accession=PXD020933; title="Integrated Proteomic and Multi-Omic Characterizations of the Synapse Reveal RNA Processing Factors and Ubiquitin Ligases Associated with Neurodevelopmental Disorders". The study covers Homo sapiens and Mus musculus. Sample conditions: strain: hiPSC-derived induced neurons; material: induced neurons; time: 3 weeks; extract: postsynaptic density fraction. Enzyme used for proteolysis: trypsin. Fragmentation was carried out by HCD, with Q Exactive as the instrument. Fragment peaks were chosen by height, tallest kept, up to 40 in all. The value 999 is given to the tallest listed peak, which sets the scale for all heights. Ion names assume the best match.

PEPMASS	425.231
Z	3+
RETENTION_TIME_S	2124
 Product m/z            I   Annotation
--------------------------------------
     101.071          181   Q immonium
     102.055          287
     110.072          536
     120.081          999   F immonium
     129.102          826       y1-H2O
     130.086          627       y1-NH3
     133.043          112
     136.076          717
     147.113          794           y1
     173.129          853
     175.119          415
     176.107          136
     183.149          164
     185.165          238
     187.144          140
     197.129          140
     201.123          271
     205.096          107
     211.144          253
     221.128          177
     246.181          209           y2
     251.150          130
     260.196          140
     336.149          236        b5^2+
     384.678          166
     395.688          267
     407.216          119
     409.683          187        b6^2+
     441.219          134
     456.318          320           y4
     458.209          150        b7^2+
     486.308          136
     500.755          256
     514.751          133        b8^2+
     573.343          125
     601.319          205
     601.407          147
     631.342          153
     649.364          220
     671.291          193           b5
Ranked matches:
1) C(+39.99)RKQDFPLVK (prob. 70%)
Neutral mass: 1272.671 Da